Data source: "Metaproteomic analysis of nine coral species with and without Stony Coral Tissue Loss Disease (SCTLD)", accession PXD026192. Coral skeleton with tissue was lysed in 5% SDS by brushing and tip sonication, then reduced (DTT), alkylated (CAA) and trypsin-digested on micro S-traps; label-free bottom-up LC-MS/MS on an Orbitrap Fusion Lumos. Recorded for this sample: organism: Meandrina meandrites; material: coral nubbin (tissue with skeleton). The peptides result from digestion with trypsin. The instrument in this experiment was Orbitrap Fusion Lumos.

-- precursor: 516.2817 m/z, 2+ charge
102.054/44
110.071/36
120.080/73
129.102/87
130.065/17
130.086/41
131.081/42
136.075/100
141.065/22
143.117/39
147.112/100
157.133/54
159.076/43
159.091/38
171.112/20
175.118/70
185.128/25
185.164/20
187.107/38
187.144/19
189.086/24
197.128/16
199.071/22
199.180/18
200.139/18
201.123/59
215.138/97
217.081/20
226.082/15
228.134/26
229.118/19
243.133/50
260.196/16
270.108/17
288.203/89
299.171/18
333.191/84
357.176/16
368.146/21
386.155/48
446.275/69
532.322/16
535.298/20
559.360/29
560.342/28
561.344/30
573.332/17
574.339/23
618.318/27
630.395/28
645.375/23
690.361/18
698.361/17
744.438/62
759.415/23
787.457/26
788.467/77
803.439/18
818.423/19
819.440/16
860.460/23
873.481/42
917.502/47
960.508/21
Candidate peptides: {"ASENAILWK": "very strong, 99%"}
Modified residues: none; Calculated monoisotopic mass: 1030.5447 Da; Intensity explained: 34%; Backbone bonds with an ion: 8 of 8; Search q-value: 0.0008; Order not shown by the fragments: none
Annotation:
102.054,imm. E
129.102,y1-H2O
130.086,y1-NH3
131.081,a2
141.065,b2-H2O
147.112,y1
159.076,b2
159.091,imm. W
270.108,b3-H2O
299.171,internal-NAI
333.191,y2
446.275,y3
559.360,y4
630.395,y5
744.438,y6
873.481,y7
960.508,y8